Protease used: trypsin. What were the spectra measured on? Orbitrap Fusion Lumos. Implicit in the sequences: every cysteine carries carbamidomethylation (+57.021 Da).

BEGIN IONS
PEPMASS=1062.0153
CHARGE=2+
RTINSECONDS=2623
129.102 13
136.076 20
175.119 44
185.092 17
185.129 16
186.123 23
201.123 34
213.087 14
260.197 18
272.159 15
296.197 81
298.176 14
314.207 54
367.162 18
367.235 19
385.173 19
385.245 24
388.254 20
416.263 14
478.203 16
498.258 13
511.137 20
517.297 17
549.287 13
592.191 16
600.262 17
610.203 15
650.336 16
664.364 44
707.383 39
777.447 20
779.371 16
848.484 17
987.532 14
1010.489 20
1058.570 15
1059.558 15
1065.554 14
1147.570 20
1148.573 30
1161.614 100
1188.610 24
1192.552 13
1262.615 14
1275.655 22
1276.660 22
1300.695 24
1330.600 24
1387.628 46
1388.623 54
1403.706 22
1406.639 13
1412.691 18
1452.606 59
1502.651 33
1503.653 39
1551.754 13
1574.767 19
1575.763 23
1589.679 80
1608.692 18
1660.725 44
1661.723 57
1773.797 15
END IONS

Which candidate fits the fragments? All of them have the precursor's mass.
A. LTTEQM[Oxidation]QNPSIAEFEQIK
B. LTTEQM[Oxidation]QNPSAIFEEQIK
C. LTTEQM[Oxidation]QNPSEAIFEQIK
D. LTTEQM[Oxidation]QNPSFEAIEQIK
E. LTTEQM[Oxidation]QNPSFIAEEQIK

Candidate C.

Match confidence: 0.99
Peak identities: 260.197 y2+, 388.254 y3+, 517.297 y4+, 664.364 y5+, 777.447 y6+, 848.484 y7+, 1161.614 y10+, 1275.655 y11+, 1403.706 y12+, 129.102 y1-H2O+, 298.176 b3-H2O+, 1276.660 y11+ iso1